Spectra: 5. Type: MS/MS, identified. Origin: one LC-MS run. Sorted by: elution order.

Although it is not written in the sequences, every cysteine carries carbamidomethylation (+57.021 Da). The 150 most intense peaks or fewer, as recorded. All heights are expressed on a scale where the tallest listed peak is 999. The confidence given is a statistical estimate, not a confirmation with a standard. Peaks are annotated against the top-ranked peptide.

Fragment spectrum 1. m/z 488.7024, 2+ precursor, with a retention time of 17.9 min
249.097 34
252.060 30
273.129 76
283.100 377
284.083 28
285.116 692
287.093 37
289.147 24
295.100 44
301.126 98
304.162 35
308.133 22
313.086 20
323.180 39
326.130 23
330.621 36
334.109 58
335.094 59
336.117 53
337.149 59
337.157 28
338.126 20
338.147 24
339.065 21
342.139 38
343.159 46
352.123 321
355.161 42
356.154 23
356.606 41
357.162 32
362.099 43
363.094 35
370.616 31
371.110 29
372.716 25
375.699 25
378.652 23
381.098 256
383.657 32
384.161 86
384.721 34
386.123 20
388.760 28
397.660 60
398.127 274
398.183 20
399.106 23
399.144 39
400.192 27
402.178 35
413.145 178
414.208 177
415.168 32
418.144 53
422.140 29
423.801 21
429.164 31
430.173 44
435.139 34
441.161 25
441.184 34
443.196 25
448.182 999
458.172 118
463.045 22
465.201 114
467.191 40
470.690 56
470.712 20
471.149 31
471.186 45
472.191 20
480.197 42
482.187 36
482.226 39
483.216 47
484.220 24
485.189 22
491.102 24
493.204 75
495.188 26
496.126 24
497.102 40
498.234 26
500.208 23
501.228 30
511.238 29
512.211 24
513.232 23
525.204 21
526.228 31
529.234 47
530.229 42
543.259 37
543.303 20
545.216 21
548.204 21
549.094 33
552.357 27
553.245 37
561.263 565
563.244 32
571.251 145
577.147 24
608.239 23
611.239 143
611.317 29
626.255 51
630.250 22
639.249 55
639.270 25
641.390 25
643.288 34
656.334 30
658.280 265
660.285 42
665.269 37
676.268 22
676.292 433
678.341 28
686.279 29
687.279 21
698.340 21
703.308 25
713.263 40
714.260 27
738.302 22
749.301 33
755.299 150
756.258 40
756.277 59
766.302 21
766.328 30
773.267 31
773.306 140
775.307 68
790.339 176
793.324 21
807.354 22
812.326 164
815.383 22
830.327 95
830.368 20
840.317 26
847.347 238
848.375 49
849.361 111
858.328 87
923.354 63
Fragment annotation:
b3-H2O+: 283.100
b3-NH3+: 284.083
y2+: 285.116
int. YH: 301.126
int. NDL: 343.159
b4-H2O+: 398.127
b4-NH3+: 399.106
y3-H2O+: 430.173
y3+: 448.182
p-NH3++: 480.197
a5+: 501.228
b5+: 529.234
y4-H2O+: 543.259
y4+: 561.263
y5-H2O+: 658.280
y5+: 676.292
y6-NH3+: 773.306
y6+: 790.339
b7-NH3+: 812.326
y7-NH3+: 830.327
y7+: 847.347
Peptide: EGNDLYHE
Estimated probability: 0.99
Alternative assignments: none
Backbone bonds with an ion: 6 of 7
Protein: ATP synthase subunit beta (atpD, Q9A2V9)
Measured neutral mass: 975.390 Da

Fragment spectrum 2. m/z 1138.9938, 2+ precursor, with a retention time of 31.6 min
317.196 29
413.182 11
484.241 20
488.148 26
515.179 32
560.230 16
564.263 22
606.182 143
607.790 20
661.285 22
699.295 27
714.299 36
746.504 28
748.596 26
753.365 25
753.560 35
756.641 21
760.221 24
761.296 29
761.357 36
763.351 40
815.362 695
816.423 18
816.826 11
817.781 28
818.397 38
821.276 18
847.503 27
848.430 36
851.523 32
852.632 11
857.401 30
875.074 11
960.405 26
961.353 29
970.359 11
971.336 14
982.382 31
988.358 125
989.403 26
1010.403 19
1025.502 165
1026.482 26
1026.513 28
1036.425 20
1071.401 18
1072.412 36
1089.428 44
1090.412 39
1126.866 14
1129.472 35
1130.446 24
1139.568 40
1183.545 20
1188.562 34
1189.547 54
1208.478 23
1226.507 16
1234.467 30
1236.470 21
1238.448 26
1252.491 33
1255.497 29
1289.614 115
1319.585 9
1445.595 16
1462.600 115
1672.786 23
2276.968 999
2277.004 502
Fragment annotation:
y3+: 317.196
int. PDGIT: 484.241
int. CDPD: 488.148
b5+: 606.182
y6+: 661.285
y8+: 815.362
b9-H2O+: 970.359
b9-NH3+: 971.336
b9+: 988.358
y10+: 1025.502
y10+ M+1: 1026.513
b10-H2O+: 1071.401
b10+: 1089.428
y11+: 1188.562
b11-H2O+: 1234.467
b11+: 1252.491
y12+: 1289.614
b13-NH3+: 1445.595
b13+: 1462.600
p+: 2276.968
Peptide: DTNCDPDGITYPIPGNDDAAR
Estimated probability: 0.90
Alternative assignments: none
Backbone bonds with an ion: 7 of 20
Protein: Small ribosomal subunit protein uS2 (rpsB, B8GWS3)
Measured neutral mass: 2275.973 Da

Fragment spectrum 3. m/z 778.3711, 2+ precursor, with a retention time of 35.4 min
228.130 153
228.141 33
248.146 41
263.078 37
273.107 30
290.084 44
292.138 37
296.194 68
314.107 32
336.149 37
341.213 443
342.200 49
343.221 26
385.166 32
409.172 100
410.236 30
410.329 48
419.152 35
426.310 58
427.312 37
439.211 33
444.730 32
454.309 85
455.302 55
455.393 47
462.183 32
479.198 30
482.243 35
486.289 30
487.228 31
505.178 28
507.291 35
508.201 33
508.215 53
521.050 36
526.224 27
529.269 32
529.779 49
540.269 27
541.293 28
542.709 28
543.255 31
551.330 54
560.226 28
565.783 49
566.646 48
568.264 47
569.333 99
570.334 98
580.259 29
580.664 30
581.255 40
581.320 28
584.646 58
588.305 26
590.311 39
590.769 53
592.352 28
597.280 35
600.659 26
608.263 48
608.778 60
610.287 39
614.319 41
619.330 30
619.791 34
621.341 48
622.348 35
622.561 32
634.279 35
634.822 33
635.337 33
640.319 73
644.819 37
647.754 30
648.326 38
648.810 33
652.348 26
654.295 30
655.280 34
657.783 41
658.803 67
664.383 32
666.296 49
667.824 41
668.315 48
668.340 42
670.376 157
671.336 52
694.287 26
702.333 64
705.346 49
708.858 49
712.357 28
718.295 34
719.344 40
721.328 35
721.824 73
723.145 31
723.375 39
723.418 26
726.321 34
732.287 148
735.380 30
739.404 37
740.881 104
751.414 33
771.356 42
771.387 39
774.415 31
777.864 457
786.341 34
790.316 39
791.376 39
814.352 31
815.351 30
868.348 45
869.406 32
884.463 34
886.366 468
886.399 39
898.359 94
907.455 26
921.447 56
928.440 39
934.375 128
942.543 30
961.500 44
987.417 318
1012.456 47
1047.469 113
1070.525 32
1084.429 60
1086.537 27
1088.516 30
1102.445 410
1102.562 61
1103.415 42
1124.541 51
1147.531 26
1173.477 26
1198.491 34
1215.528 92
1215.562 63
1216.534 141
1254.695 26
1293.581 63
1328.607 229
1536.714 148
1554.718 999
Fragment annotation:
b2+: 228.130
int. PGH: 292.138
b3+: 341.213
int. IID: 342.200
y4+: 409.172
b4+: 454.309
y11-H2O++: 542.709
b11-NH3++: 565.783
b5+: 569.333
y12++: 608.263
b13-NH3++: 667.824
b6+: 670.376
y14++: 721.824
y7+: 732.287
y9-H2O+: 868.348
y9+: 886.366
b9+: 961.500
y10+: 987.417
y11-H2O+: 1084.429
y11+: 1102.445
y12+: 1215.528
y13+: 1328.607
Peptide: INIIDTPGHADFGGE
Estimated probability: 0.99
Alternative assignments: none
Backbone bonds with an ion: 9 of 14
Protein: Large ribosomal subunit assembly factor BipA (bipA, A0A0H3C6J8)
Measured neutral mass: 1554.728 Da

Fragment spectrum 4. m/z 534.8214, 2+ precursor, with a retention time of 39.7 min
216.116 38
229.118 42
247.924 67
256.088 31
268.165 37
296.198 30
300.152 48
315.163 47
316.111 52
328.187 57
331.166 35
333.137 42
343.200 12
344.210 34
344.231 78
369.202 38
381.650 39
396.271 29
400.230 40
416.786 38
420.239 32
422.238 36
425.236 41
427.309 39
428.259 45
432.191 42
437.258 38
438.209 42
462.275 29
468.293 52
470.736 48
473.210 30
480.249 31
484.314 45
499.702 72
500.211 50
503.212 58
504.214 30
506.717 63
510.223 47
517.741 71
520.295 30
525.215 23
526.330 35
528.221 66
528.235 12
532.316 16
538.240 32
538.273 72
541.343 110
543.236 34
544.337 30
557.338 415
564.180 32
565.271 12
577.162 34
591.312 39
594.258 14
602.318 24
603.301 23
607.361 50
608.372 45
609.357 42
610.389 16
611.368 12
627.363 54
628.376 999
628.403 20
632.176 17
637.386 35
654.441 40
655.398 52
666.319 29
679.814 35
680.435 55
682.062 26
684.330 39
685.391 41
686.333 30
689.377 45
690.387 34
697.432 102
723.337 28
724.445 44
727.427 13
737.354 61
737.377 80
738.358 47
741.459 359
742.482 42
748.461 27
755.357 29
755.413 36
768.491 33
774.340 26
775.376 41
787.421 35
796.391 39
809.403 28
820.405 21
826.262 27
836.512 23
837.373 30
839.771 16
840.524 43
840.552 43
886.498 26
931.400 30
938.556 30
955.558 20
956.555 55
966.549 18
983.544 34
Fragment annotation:
b2+: 229.118
b3+: 328.187
y5+: 557.338
y6+: 628.376
y7-NH3+: 724.445
y7+: 741.459
y8+: 840.524
y9+: 955.558
Peptide: LDVLATLPAR
Estimated probability: 0.98
Alternative assignments: none
Backbone bonds with an ion: 5 of 9
Protein: 3-dehydroquinate synthase (aroB, B8H332)
Measured neutral mass: 1067.628 Da

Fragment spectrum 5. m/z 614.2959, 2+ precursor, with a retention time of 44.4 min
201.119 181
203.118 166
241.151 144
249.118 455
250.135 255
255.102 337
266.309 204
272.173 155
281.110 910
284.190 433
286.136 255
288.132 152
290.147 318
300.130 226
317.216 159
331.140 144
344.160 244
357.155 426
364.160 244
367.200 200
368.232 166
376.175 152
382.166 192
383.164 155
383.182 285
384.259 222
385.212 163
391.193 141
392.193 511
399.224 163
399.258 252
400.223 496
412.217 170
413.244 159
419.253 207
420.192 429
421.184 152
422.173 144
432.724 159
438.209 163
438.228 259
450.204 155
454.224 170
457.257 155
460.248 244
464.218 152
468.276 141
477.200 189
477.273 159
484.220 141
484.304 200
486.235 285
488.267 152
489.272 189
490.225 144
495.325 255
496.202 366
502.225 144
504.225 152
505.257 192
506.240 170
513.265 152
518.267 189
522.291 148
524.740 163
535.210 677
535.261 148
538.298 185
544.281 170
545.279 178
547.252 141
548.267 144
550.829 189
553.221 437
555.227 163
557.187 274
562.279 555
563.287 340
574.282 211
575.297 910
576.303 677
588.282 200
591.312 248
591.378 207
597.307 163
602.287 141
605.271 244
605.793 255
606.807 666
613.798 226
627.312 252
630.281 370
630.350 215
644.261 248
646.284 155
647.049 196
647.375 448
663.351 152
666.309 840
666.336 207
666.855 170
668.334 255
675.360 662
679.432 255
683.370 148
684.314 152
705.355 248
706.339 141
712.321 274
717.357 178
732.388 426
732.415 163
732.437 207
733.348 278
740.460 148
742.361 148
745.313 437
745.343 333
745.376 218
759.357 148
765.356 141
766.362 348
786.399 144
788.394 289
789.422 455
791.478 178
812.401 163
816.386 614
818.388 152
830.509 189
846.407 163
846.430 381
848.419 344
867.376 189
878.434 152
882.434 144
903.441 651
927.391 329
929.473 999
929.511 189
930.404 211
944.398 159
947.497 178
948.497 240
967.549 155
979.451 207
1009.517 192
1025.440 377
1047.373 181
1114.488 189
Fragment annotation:
y2+: 281.110
b3+: 284.190
int. DLG: 286.136
y3+: 382.166
y5+: 496.202
y6-H2O+: 535.210
b5-H2O+: 544.281
y6+: 553.221
b5+: 562.279
b5+ M+1: 563.287
p-NH3++: 605.793
a6+: 647.375
y7+: 666.309
b6+: 675.360
b7+: 732.388
b8+: 789.422
b9+: 846.430
b10-H2O+: 929.473
y9+: 944.398
b10+: 947.497
y10-H2O+: 1025.440
y11+: 1114.488
Peptide: IAVYDLGGGTFD
Estimated probability: 0.99
Alternative assignments: none
Backbone bonds with an ion: 8 of 11
Protein: Chaperone protein DnaK (dnaK, P20442)
Measured neutral mass: 1226.577 Da

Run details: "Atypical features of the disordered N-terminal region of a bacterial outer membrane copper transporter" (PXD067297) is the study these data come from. The biological source of the sample is Caulobacter vibrioides NA1000. The sample: strain: NA1000; medium: PYE. Digested with trypsin. Instrument of acquisition: timsTOF Pro.